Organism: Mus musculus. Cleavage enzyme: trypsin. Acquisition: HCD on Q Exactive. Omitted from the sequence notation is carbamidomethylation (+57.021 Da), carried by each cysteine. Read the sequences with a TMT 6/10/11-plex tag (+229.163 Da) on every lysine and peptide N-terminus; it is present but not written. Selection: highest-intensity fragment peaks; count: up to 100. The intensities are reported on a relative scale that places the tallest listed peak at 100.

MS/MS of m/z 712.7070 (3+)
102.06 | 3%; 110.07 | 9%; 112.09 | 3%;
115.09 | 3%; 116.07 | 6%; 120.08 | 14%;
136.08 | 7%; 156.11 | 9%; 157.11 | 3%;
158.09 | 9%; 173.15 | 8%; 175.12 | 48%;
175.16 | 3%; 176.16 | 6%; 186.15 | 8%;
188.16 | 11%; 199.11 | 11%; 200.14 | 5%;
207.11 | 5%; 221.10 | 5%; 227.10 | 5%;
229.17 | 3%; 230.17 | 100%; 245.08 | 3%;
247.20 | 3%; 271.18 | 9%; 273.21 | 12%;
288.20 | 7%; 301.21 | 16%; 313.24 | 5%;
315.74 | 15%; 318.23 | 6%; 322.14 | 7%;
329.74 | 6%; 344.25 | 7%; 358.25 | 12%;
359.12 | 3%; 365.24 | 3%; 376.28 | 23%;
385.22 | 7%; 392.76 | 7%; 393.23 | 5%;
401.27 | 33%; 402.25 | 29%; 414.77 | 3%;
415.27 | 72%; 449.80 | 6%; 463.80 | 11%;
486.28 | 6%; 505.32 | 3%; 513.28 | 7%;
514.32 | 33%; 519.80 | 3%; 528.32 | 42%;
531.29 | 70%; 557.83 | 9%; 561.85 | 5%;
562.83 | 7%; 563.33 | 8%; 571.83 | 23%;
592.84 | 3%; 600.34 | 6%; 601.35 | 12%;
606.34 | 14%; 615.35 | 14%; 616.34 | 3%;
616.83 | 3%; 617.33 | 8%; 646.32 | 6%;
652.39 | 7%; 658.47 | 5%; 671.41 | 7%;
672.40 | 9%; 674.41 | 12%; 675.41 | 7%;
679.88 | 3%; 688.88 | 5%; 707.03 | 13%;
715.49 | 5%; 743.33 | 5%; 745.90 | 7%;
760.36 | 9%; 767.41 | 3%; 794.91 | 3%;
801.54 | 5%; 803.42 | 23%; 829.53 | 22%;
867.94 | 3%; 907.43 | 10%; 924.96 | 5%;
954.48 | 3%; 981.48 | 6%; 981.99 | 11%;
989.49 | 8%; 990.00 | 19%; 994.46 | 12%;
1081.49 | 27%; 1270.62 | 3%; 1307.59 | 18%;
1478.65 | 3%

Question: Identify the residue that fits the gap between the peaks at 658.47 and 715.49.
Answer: The gap amounts to 57.02; the matching residue is glycine (G) at residue mass 57.02.

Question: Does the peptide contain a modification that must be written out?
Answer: No, none.

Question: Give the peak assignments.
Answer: 175.12 = y1, 288.20 = y2, 402.25 = y3, 531.29 = y4, 646.32 = y5, 760.36 = y6, 907.43 = y7, 994.46 = y8, 1081.49 = y9, 1307.59 = y11, 1478.65 = y13, 301.21 = b1, 658.47 = b2, 329.74 = b2^2, 715.49 = b3, 358.25 = b3^2, 829.53 = b4, 415.27 = b4^2, 463.80 = b5^2, 528.32 = b6^2, 571.83 = b7^2, 615.35 = b8^2, 688.88 = b9^2, 745.90 = b10^2, 803.42 = b11^2, 867.94 = b12^2, 924.96 = b13^2, 157.11 = y1-H2O, 158.09 = y1-NH3, 271.18 = y2-NH3, 385.22 = y3-NH3, 513.28 = y4-H2O, 743.33 = y6-NH3, 519.80 = b6-NH3^2, 562.83 = b7-H2O^2, 606.34 = b8-H2O^2, 679.88 = b9-H2O^2, 794.91 = b11-NH3^2, 273.21 = a1, 801.54 = a4, 707.03 = precursor-NH3^3, 199.11 = int PE-CO, 227.10 = int PE, 245.08 = int DE, 359.12 = int NDE, 102.06 = E immonium, 112.09 = R-NH3 immonium, 120.08 = F immonium, 230.17 = intact tag, 563.33 = b7-H2O^2 M+1

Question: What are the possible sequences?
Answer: AKGNPESSFNDENLR (near certain, 99%)

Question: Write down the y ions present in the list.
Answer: y1, y2, y3, y4, y5, y6, y7, y8, y9, y11 and y13.

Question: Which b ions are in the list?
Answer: b1, b2, b3, b4, b5, b6, b7, b8, b9, b10, b11, b12 and b13.